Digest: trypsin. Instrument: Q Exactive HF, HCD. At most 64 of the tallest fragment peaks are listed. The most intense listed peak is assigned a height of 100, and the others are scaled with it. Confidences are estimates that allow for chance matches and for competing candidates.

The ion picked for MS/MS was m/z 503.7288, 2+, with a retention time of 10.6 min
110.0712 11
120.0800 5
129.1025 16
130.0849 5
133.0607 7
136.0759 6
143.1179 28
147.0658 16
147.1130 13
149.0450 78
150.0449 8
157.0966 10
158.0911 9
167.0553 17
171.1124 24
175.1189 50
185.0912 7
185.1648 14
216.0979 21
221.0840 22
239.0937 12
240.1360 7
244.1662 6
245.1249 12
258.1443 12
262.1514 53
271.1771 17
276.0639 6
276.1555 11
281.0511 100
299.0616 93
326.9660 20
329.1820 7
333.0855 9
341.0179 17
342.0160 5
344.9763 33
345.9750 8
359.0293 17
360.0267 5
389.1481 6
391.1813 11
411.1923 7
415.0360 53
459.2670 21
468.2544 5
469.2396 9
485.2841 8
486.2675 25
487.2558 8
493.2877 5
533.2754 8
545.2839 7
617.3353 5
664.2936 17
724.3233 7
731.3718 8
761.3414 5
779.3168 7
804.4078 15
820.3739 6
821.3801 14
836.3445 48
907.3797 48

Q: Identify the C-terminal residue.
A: K, lysine.

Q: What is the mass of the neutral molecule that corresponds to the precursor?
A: The value is 1005.443 Da, the product of (m/z − 1.00728) and 2.

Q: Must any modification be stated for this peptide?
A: Yes. Present: carbamidomethylation on C5.

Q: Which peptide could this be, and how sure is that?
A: VAGDC(+57.02)LDEK - 99%

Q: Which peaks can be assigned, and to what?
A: y8 = 907.3797; y7 = 836.3445; a2 = 143.1179; b2 = 171.1124; y5 = 664.2936; y1-H2O = 129.1025; y1 = 147.1130; y2-H2O = 258.1443; y3 = 391.1813; y2 = 276.1555; y6 = 779.3168; y1-NH3 = 130.0849

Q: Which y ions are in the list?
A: y1, y2, y3, y5, y6, y7 and y8.

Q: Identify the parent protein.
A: Leucine-rich repeat-containing protein 59 (LRRC59, Q5E9X4), residues 127 to 135.

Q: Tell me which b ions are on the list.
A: b2.

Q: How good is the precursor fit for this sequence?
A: The calculated value is m/z 503.7291, and the resulting error is -0.7 ppm.